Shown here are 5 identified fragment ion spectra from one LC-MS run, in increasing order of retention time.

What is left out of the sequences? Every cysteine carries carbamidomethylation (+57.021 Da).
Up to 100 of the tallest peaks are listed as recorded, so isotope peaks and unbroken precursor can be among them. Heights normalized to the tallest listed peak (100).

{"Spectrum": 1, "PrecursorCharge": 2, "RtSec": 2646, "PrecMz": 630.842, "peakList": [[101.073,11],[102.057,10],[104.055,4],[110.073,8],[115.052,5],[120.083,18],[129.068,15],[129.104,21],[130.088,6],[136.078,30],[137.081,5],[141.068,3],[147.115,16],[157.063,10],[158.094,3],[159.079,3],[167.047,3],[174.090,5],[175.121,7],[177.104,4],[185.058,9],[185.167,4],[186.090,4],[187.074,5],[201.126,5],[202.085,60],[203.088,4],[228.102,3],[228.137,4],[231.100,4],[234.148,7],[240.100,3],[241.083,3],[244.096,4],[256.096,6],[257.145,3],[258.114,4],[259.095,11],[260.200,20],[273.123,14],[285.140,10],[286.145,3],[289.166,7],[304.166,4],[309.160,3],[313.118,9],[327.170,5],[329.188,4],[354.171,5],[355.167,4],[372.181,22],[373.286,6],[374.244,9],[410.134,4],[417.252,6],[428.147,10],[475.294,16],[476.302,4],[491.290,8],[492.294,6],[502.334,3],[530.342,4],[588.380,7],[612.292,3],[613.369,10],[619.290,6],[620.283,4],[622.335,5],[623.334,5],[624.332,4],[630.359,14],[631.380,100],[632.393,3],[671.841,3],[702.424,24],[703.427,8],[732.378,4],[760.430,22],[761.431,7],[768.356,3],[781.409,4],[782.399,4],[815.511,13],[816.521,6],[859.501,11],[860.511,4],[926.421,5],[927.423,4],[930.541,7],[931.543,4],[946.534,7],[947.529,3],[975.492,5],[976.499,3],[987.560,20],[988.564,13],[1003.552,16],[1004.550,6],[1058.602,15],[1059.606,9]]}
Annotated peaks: 202.085 [b(2)], 702.424 [y(6)], 129.104 [y(1)-H2O], 260.200 [y(2)], 987.560 [y(9)], 147.115 [y(1)], 475.294 [y(4)], 1058.602 [y(10)], 273.123 [b(3)], 988.564 [y(9)+i], 815.511 [y(7)], 428.147 [b(5)-NH3], 1059.606 [y(10)+i], 313.118 [b(4)-NH3], 374.244 [y(3)], 185.058 [b(2)-NH3], 703.427 [y(6)+i], 930.541 [y(8)], 588.380 [y(5)], 130.088 [y(1)-NH3], 256.096 [b(3)-NH3], 816.521 [y(7)+i], 174.090 [a(2)], 203.088 [b(2)+i], 931.543 [y(8)+i], 329.188 [NLT internal], 244.096 [AGD internal], 476.302 [y(4)+i], 286.145 [GDI internal], 768.356 [b(8)-NH3]
Assignment: SNAGDINLTNLK at M+1 [almost certain]
Explained intensity: 39% | Bonds covered: 10 of 11 | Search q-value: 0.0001

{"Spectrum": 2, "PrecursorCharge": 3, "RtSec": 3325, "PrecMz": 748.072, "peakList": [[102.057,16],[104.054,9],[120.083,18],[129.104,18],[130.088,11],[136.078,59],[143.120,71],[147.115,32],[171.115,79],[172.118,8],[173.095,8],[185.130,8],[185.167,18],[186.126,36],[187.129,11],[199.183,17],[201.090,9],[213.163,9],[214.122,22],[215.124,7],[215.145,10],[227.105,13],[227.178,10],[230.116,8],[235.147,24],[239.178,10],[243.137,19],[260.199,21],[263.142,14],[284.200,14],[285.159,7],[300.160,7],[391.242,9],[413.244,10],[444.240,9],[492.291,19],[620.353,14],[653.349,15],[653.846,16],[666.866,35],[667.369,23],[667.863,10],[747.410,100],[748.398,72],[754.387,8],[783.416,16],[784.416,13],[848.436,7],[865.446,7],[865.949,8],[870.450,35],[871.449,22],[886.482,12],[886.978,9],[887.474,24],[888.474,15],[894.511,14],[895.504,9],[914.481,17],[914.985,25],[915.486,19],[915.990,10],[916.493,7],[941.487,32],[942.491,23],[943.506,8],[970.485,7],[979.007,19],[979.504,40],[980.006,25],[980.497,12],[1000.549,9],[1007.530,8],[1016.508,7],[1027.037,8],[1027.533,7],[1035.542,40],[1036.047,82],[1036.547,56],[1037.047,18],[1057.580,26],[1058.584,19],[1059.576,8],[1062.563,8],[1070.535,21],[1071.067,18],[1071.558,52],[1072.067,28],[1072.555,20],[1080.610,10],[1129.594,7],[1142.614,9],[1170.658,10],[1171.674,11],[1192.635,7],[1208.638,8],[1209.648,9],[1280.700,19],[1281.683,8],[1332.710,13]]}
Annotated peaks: 1036.047 [y(17)(2+)+i], 171.115 [b(2)], 143.120 [a(2)], 136.078 [immonium Y], 1036.547 [y(17)(2+)+2i], 979.504 [y(16)(2+)+i], 1035.542 [y(17)(2+)], 870.450 [y(7)], 147.115 [y(1)], 941.487 [y(8)], 1057.580 [b(9)], 980.006 [y(16)(2+)+2i], 914.985 [y(15)(2+)+i], 942.491 [y(8)+i], 871.449 [y(7)+i], 1070.535 [y(9)], 260.199 [y(2)], 243.137 [LE internal], 915.486 [y(15)(2+)+2i], 492.291 [y(4)], 1058.584 [b(9)+i], 979.007 [y(16)(2+)], 129.104 [y(1)-H2O], 1071.067 [y(18)(2+)], 1037.047 [y(17)(2+)+3i], 914.481 [y(15)(2+)], 102.057 [immonium E], 783.416 [y(6)], 620.353 [y(5)], 894.511 [b(8)], 284.200 [b(3)], 784.416 [y(6)+i], 227.105 [PE internal], 130.088 [y(1)-NH3], 1170.658 [b(10)], 413.244 [b(4)], 915.990 [y(15)(2+)+3i], 391.242 [y(3)], 104.054 [immonium M], 201.090 [EA internal], 1062.563 [y(18)-NH3(2+)], 185.130 [AL internal], 230.116 [QT internal], 1027.037 [y(17)-NH3(2+)], 173.095 [EA-CO internal], 172.118 [b(2)+i], 1281.683 [b(11)-H2O], 1027.533 [y(17)-NH3(2+)+i], 970.485 [y(16)-NH3(2+)]
Assignment: VALEVRPEYLEASYQTMLK at M+2 [almost certain]
Explained intensity: 56% | Bonds covered: 15 of 18 | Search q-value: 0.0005

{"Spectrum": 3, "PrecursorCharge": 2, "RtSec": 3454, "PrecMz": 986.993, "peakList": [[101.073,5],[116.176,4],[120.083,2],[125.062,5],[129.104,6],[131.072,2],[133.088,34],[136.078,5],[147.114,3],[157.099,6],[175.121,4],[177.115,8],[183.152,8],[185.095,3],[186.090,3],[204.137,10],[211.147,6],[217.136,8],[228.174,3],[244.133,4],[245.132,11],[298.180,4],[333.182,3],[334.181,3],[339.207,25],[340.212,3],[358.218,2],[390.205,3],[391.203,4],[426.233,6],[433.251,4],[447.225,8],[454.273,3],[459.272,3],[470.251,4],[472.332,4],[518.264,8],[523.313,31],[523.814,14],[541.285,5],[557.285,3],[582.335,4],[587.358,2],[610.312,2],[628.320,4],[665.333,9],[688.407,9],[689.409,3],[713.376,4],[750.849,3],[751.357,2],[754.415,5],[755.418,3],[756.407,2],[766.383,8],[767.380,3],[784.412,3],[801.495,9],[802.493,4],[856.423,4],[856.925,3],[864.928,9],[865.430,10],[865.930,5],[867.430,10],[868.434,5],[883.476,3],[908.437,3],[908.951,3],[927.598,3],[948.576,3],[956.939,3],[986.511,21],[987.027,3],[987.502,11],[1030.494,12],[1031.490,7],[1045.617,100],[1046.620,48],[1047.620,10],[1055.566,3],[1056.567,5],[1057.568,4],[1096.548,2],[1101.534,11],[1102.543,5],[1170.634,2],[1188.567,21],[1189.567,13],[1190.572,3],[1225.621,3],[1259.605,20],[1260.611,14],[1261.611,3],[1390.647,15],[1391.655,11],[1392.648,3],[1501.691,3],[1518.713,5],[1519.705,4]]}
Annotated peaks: 339.207 [PLQ internal], 1188.567 [y(11)], 1259.605 [y(12)], 1390.647 [y(13)], 1260.611 [y(12)+i], 1189.567 [y(11)+i], 1030.494 [y(9)], 1101.534 [y(10)], 1391.655 [y(13)+i], 865.430 [y(16)(2+)+i], 204.137 [y(2)], 867.430 [y(8)], 864.928 [y(16)(2+)], 665.333 [y(6)], 518.264 [y(5)], 447.225 [y(4)], 766.383 [y(7)], 1031.490 [y(9)+i], 129.104 [a(2)], 157.099 [b(2)], 1102.543 [y(10)+i], 101.073 [immonium Q], 136.078 [immonium Y], 541.285 [PLQMA internal], 1518.713 [y(14)], 868.434 [y(8)+i], 865.930 [y(16)(2+)+2i], 470.251 [PLQM internal], 1519.705 [y(14)+i], 628.320 [PLQMAS internal], 856.423 [y(16)-NH3(2+)], 244.133 [b(3)], 582.335 [b(6)], 713.376 [b(7)], 298.180 [SPL internal], 767.380 [y(7)+i], 784.412 [b(8)], 1392.648 [y(13)+2i], 1261.611 [y(12)+2i], 908.437 [y(17)(2+)], 1501.691 [y(14)-NH3], 454.273 [b(5)], 333.182 [y(3)], 856.925 [y(16)-NH3(2+)+i], 340.212 [PLQ internal+i], 147.114 [y(1)], 1190.572 [y(11)+2i], 750.849 [y(14)-H2O(2+)], 120.083 [immonium F], 751.357 [y(14)-H2O(2+)+i]
Assignment: GVSPLQMASAYTTFANEGK at M+1 [almost certain]
Explained intensity: 44% | Bonds covered: 16 of 18 | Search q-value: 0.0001

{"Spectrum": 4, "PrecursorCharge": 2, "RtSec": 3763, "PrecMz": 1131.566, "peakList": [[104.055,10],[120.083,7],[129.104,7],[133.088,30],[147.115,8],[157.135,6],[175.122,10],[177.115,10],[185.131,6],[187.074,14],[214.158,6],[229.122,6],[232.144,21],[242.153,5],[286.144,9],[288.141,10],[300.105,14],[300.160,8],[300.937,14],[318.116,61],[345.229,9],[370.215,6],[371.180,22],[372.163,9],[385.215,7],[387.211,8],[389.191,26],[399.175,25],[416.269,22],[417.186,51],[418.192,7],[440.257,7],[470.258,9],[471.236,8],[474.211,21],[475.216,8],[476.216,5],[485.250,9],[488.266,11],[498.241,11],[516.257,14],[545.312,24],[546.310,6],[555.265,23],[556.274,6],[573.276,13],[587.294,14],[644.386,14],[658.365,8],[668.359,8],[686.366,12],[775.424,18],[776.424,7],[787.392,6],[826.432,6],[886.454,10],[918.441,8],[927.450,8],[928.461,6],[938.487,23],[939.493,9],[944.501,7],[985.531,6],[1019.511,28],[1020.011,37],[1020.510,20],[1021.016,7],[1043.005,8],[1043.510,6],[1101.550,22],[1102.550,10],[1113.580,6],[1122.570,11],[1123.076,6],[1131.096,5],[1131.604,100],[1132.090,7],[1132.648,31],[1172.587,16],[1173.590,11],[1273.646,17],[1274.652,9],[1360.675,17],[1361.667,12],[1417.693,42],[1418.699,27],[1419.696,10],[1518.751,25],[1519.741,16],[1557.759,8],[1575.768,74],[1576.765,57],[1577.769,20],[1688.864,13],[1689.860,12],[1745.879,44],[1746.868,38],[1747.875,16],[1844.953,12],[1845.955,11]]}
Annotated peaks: 1575.768 [y(15)], 318.116 [b(3)], 1576.765 [y(15)+i], 417.186 [b(4)], 1745.879 [y(17)], 1417.693 [y(13)], 1746.868 [y(17)+i], 1418.699 [y(13)+i], 389.191 [a(4)], 1518.751 [y(14)], 399.175 [b(4)-H2O], 545.312 [y(5)], 555.265 [b(6)-H2O], 938.487 [y(8)], 1101.550 [y(9)], 416.269 [y(4)], 232.144 [y(2)], 1577.769 [y(15)+2i], 775.424 [y(7)], 1360.675 [y(12)], 1273.646 [y(11)], 1172.587 [y(10)], 1747.875 [y(17)+2i], 187.074 [b(2)], 516.257 [b(5)], 300.105 [b(3)-H2O], 644.386 [y(6)], 573.276 [b(6)], 1688.864 [y(16)], 1689.860 [y(16)+i], 686.366 [b(7)], 1361.667 [y(12)+i], 1844.953 [y(18)], 1845.955 [y(18)+i], 498.241 [b(5)-H2O], 1173.590 [y(10)+i], 1419.696 [y(13)+2i], 175.122 [y(1)], 288.141 [GMV internal], 1102.550 [y(9)+i], 104.055 [immonium M], 345.229 [y(3)], 939.493 [y(8)+i], 1274.652 [y(11)+i], 668.359 [b(7)-H2O], 300.160 [VEA internal], 658.365 [a(7)], 387.211 [GMVV internal], 1557.759 [y(15)-H2O], 418.192 [b(4)+i], 776.424 [y(7)+i], 229.122 [VE internal], 546.310 [y(5)+i], 185.131 [AL internal], 826.432 [b(9)-H2O], 157.135 [AL-CO internal], 242.153 [ALG internal]
Assignment: EGMVVGLGTGSTAYYMVEALGR at M+1 [almost certain]
Explained intensity: 64% | Bonds covered: 20 of 21 | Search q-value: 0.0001

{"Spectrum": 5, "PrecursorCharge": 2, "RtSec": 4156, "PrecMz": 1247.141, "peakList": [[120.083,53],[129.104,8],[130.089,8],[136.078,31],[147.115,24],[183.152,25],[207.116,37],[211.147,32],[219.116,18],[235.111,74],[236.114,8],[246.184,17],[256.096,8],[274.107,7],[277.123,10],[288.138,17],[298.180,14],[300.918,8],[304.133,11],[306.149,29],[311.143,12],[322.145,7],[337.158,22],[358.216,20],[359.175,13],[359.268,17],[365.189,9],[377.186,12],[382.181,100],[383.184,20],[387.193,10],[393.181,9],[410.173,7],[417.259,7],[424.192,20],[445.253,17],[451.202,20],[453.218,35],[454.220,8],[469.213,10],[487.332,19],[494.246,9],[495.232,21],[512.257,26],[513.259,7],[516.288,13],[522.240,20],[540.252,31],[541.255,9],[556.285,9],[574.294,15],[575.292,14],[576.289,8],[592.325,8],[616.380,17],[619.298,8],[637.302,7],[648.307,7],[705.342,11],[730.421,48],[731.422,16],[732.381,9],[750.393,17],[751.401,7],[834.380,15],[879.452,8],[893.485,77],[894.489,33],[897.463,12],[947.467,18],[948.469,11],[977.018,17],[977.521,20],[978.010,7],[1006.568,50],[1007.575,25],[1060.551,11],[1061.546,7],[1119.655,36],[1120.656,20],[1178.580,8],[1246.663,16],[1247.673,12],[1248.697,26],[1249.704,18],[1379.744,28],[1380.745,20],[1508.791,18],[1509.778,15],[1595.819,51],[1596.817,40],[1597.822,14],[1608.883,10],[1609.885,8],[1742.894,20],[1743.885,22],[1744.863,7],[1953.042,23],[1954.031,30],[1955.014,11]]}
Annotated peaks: 382.181 [b(3)], 893.485 [y(7)], 235.111 [b(2)], 120.083 [immonium F], 1595.819 [y(13)], 1006.568 [y(8)], 730.421 [y(6)], 1596.817 [y(13)+i], 207.116 [a(2)], 1119.655 [y(9)], 453.218 [b(4)], 894.489 [y(7)+i], 211.147 [PL internal], 540.252 [b(5)], 136.078 [immonium Y], 1954.031 [y(16)+i], 306.149 [FAS internal], 1379.744 [y(11)], 512.257 [a(5)], 183.152 [PL-CO internal], 1007.575 [y(8)+i], 147.115 [y(1)], 1953.042 [y(16)], 1743.885 [y(14)+i], 1120.656 [y(9)+i], 358.216 [PLF internal], 1742.894 [y(14)], 1380.745 [y(11)+i], 522.240 [b(5)-H2O], 383.184 [b(3)+i], 977.521 [y(16)(2+)+i], 487.332 [y(4)], 219.116 [FA internal], 1508.791 [y(12)], 750.393 [b(7)], 288.138 [FAS-H2O internal], 359.268 [y(3)], 246.184 [y(2)], 977.018 [y(16)(2+)], 616.380 [y(5)], 445.253 [SPLF internal], 731.422 [y(6)+i], 574.294 [PLFSE internal], 298.180 [SPL internal], 1597.822 [y(13)+2i], 897.463 [b(8)], 311.143 [YF internal], 705.342 [PLFSEM internal], 469.213 [YFAS internal], 541.255 [b(5)+i], 732.381 [b(7)-H2O], 129.104 [y(1)-H2O], 454.220 [b(4)+i], 130.089 [y(1)-NH3], 236.114 [b(2)+i], 879.452 [b(8)-H2O], 619.298 [b(6)-H2O], 513.259 [a(5)+i], 637.302 [b(6)], 1744.863 [b(15)-H2O], 751.401 [b(7)+i]
Assignment: AYFASPLFSEMELLYNEQLVK at M+1 [almost certain]
Explained intensity: 76% | Bonds covered: 18 of 20 | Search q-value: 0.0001

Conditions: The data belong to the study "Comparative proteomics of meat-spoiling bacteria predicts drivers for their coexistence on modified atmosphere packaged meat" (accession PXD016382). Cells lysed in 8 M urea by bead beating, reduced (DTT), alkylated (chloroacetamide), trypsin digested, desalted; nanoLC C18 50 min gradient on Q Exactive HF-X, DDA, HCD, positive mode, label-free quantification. Conditions of this sample: material: bacterial cells; medium: meat simulation medium; time: exponential growth phase. The sample was digested using trypsin. Note that the data were acquired on Q Exactive HF-X with HCD fragmentation.